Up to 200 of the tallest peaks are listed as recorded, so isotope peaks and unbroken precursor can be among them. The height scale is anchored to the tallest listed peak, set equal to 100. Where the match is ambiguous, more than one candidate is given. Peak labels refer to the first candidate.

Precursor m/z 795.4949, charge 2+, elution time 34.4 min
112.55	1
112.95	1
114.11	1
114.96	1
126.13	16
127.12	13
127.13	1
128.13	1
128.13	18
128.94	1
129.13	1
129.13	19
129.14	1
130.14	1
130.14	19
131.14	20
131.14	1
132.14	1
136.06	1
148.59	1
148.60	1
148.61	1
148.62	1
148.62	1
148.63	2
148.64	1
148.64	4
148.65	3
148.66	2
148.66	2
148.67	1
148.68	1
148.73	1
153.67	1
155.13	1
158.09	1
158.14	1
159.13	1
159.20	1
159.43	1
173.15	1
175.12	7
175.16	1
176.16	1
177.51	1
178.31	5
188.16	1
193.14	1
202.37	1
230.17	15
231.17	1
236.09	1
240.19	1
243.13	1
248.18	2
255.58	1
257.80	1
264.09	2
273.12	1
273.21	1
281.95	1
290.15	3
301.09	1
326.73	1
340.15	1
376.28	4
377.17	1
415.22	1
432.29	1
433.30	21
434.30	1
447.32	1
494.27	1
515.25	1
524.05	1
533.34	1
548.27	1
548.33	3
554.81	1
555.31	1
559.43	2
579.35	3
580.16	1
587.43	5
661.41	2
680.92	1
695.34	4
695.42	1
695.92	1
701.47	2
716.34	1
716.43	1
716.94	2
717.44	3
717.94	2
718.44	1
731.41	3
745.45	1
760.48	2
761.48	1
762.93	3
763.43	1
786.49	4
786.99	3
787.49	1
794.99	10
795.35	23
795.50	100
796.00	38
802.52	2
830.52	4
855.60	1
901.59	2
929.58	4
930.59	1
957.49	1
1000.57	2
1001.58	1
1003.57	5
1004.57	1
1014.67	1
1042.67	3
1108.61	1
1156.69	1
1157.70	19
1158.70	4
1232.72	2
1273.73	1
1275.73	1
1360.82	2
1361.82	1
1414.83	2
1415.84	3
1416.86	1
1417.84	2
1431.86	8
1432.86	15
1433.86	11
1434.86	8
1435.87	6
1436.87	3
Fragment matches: 126.13 [tag reporter], 127.12 [tag reporter], 127.13 [tag reporter], 128.13 [tag reporter], 128.13 [tag reporter], 129.13 [tag reporter], 129.13 [tag reporter], 129.14 [tag reporter], 130.14 [tag reporter], 130.14 [tag reporter], 131.14 [tag reporter], 131.14 [tag reporter], 132.14 [tag reporter isotope], 230.17 [tag ion], 231.17 [tag ion isotope], 376.28 [y1], 433.30 [y2], 434.30 [y2 isotope], 548.33 [y3], 559.43 [a1], 579.35 [b6++], 587.43 [b1], 661.41 [y4], 701.47 [b2], 760.48 [y5], 761.48 [y5 isotope], 786.49 [p-H2O++], 786.99 [p-H2O++ isotope], 787.49 [p-H2O++ 2nd isotope], 795.50 [p++], 796.00 [p++ isotope], 802.52 [a3], 830.52 [b3], 901.59 [a4], 929.58 [b4], 930.59 [b4 isotope], 1003.57 [y7], 1004.57 [y7 isotope], 1014.67 [a5], 1042.67 [b5], 1157.70 [b6], 1158.70 [b6 isotope]
Call: (tmt)-K(tmt)NEVIN(deam)GK(tmt) (confident, 99%)
PTMs: a TMT 6/10/11-plex tag on the N-terminus, a TMT 6/10/11-plex tag on K1, deamidation on N6 and a TMT 6/10/11-plex tag on K8 | Chemical formula: C62[13C]12H127N14[15N]3O20 | Precursor error: -0.3 ppm | Share of listed intensity explained: 64% | Backbone bonds with an ion: 7 of 7 | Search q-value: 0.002 | Measured neutral mass: 1588.975 Da

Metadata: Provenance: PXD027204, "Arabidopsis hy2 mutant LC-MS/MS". The sample was prepared from Arabidopsis thaliana. Recorded for this sample: strain: Col-4; material: seedlings; genotype: wild type; medium: half-strength Murashige and Skoog, 1% sucrose, agar; fraction: 5. Peptides were produced with trypsin as the protease. Spectra were recorded on Orbitrap Fusion Lumos using HCD fragmentation.